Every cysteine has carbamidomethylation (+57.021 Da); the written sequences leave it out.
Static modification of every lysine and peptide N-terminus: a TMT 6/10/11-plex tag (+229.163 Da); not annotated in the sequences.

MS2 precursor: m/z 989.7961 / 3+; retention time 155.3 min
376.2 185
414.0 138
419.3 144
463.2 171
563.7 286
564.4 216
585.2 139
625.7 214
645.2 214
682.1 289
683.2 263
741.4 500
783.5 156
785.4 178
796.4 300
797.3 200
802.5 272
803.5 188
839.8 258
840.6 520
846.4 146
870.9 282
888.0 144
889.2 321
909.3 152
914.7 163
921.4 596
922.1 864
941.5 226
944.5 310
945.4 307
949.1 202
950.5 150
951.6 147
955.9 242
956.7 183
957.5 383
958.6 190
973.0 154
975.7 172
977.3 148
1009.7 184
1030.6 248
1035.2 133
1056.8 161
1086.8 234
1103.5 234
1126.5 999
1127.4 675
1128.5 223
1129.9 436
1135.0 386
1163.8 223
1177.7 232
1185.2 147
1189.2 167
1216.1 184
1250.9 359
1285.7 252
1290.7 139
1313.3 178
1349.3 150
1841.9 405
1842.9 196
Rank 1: EDMLGAEGAFLSDLYPAGCPDDAAPR
Reliability: fairly high, 90%
Modified residues: only the fixed ones
Explained intensity: 32%
From protein: Tubulin tyrosine ligase-related (PAPYR_2373, A0ABQ8UQ86)
Residues: 231-256
Taxon: Paratrimastix pyriformis
Precursor neutral mass: 2966.366 Da
Order not shown by the fragments: E1-A6, E7-A9, F10-D13, P16-C19, P20-A23, A24-R26
Fragment annotation:
376.2 185 ?
414.0 138 ?
419.3 144 ?
463.2 171 ?
563.7 286 y11^2+
564.4 216 ?
585.2 139 ?
625.7 214 ?
645.2 214 y12^2+
682.1 289 ?
683.2 263 ?
741.4 500 y7
783.5 156 b13^2+
785.4 178 ?
796.4 300 ?
797.3 200 ?
802.5 272 ?
803.5 188 ?
839.8 258 b14^2+
840.6 520 ?
846.4 146 b6
870.9 282 ?
888.0 144 ?
889.2 321 ?
909.3 152 ?
914.7 163 ?
921.4 596 b15^2+
922.1 864 ?
941.5 226 ?
944.5 310 ?
945.4 307 ?
949.1 202 ?
950.5 150 ?
951.6 147 ?
955.9 242 ?
956.7 183 ?
957.5 383 b7-H2O
958.6 190 b7-H2O M+1
973.0 154 ?
975.7 172 ?
977.3 148 ?
1009.7 184 ?
1030.6 248 ?
1035.2 133 ?
1056.8 161 ?
1086.8 234 ?
1103.5 234 b9
1126.5 999 y11
1127.4 675 y11 M+1
1128.5 223 ?
1129.9 436 ?
1135.0 386 ?
1163.8 223 ?
1177.7 232 ?
1185.2 147 ?
1189.2 167 ?
1216.1 184 ?
1250.9 359 ?
1285.7 252 ?
1290.7 139 ?
1313.3 178 b23^2+
1349.3 150 ?
1841.9 405 b15
1842.9 196 b15 M+1

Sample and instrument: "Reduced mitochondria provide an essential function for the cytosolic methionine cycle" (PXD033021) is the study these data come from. In terms of species, the sample is from Paratrimastix pyriformis. Experimental condition: material: cells; tmt channels: differential centrifugation subcellular fractions (LOPIT). Protease: trypsin. Instrument = Orbitrap Fusion; fragmentation = CID. Fragment masses are of low resolution, good to about 0.5 m/z.